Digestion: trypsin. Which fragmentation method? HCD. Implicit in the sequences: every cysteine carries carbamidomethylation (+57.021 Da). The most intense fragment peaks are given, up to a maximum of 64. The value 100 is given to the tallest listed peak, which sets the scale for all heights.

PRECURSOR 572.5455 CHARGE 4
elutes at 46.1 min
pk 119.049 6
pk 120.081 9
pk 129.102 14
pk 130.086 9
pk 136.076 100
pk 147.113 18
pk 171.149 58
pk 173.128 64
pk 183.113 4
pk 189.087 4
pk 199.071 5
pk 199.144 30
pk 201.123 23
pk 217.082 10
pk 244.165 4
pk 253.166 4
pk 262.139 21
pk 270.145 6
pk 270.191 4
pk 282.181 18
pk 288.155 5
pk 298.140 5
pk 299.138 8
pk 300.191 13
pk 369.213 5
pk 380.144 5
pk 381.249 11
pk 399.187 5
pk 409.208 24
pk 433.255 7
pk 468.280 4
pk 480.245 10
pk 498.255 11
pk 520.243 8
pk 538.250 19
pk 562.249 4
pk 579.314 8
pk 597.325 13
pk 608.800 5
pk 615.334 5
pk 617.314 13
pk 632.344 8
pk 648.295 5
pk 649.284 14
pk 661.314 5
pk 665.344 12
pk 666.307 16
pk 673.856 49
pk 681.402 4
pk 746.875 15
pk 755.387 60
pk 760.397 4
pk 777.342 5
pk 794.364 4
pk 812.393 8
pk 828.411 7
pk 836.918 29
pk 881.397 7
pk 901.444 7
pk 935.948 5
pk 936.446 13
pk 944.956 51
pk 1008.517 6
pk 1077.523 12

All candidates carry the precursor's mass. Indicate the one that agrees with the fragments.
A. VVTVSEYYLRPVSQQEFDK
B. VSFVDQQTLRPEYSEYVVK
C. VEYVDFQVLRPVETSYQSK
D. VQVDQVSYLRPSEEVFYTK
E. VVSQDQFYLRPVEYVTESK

(A)
Matched b and y ions per candidate: 17 for A, 2 for B, 3 for C, 1 for D and 2 for E.

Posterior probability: 0.99
Peak identities: 120.08 imm. F; 129.10 y1-H2O; 130.09 y1-NH3; 136.08 imm. Y; 147.11 y1; 171.15 a2; 173.13 int. VT-CO; 183.11 int. VT-H2O; 189.09 int. SE-CO; 199.07 int. SE-H2O; 199.14 b2; 201.12 int. VT; 217.08 int. SE; 262.14 y2; 270.15 int. TVS-H2O; 270.19 int. LR; 282.18 b3-H2O; 288.16 int. TVS; 300.19 b3; 380.14 int. SEY; 381.25 b4-H2O; 409.21 y3; 433.26 int. YLR; 468.28 b5-H2O; 520.24 y4-H2O; 538.25 y4; 597.33 b6-H2O; 608.80 y10-NH3²⁺; 615.33 b6; 617.31 y10²⁺; 648.30 y5-H2O; 649.28 y5-NH3; 665.34 y11-NH3²⁺; 666.31 y5; 673.86 y11²⁺; 746.88 y12-NH3²⁺; 755.39 y12²⁺; 777.34 y6-NH3; 794.36 y6; 828.41 y13-NH3²⁺; 836.92 y13²⁺; 881.40 y7; 901.44 y14²⁺; 935.95 y15-H2O²⁺; 936.45 y15-NH3²⁺; 944.96 y15²⁺; 1077.52 y9